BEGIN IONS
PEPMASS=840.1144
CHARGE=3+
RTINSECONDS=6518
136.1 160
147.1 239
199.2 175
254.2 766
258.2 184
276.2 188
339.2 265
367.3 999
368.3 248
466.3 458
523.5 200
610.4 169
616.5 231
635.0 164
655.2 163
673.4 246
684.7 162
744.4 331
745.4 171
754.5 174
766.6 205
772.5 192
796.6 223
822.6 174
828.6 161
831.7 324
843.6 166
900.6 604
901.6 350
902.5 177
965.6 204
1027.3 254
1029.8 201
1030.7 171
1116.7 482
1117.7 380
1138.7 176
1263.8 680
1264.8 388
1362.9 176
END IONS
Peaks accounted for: y1 (147.1), y2 (276.2), y5 (616.5), y6 (744.4), y7 (843.6), y8 (900.6), y9 (1029.8), y10 (1116.7), y11 (1263.8), y12 (1362.9), y20++ (1027.3), b3 (254.2), b4 (367.3), b5 (466.3), b6 (523.5), b9 (828.6), y2-H2O (258.2), b13-H2O (1138.7), b4 isotope (368.3), y8 isotope (901.6), y10 isotope (1117.7), y11 isotope (1264.8)
Best hit: [+26.0157]-AGVLVGTGM[+15.9949]GGLTVFSEGVQNLIEK
P(correct): 85%
Could also be: none
Monoisotopic mass: 2517.3149 Da | Precursor error: +2.6 ppm | Explained intensity: 69% | Bond coverage: 15 of 24 | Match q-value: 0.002 | Observed mass: 2517.321 Da

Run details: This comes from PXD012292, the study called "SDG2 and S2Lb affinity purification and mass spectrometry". Source species: Arabidopsis thaliana. Sample details: material: seedlings; time: 10 days old. The peptides come from proteins digested with trypsin. Tandem mass spectra were obtained on Orbitrap Fusion. Expect fragment mass errors of up to 0.5 m/z.